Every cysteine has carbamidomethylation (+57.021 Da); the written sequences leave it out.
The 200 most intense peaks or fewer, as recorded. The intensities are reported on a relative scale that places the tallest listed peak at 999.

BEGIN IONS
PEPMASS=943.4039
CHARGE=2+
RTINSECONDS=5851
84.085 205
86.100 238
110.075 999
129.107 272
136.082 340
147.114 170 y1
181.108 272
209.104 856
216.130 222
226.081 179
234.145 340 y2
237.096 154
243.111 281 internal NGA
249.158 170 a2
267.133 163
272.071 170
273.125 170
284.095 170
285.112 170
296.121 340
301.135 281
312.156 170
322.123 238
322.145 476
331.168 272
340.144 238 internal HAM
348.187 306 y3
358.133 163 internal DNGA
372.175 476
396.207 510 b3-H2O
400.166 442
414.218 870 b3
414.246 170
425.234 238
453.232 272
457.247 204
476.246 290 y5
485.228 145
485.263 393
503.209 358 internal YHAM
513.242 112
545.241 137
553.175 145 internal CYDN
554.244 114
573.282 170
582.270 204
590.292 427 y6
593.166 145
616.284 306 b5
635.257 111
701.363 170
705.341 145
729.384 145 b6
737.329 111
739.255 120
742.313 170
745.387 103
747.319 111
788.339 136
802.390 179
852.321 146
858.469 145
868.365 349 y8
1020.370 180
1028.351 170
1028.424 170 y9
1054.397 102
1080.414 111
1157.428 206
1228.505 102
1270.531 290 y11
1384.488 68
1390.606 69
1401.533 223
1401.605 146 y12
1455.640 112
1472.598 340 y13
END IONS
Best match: IYHAMLECYDNGANSK
Assignment confidence: near certain, 99%
Molecular formula: C80H120N22O27S2; Calculated monoisotopic mass: 1884.8135 Da; Error: -10.7 ppm; Bond coverage: 11 of 15; Stretches of unproven order: I1-H3, Y9-D10, G12-A13

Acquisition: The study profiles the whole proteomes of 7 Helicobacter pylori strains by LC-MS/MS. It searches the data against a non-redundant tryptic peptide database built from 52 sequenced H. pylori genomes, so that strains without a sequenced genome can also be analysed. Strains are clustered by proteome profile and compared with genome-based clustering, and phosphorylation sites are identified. Conditions of this sample: organism: Helicobacter pylori. Proteins were digested with trypsin.